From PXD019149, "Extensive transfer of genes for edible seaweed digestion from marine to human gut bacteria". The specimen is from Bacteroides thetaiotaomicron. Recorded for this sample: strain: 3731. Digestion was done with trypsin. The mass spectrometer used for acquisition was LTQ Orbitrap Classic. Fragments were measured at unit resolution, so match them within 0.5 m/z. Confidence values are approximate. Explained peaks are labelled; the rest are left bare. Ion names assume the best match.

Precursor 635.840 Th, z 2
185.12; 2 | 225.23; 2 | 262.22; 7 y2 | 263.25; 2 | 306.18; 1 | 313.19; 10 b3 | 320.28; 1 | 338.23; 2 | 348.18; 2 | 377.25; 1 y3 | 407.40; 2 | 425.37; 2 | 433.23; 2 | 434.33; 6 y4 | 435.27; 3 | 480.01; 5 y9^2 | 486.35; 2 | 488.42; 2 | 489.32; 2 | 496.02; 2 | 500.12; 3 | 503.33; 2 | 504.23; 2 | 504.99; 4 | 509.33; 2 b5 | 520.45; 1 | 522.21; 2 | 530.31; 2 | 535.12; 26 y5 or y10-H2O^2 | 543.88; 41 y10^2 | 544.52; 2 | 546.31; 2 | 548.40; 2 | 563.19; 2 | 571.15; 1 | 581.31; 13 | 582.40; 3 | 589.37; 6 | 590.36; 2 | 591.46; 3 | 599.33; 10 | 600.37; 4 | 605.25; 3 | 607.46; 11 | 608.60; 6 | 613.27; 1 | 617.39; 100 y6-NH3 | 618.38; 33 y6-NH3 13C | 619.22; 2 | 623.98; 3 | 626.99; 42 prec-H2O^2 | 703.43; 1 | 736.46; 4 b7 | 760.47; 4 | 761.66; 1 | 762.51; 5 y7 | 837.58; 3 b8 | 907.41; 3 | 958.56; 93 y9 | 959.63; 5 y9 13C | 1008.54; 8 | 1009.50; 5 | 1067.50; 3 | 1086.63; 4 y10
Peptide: AIQPVQVTGDSR 0.98
Modified residues: none
Formula: C53H91N17O19
Calculated mass: 1269.6677 Da
Explained intensity: 73%
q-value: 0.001
Protein's organism: Bacteroides thetaiotaomicron
Precursor neutral mass: 1269.665 Da
Order not fixed by the main ion series: A1-I2, P4-V5, Q6-V7, S11-R12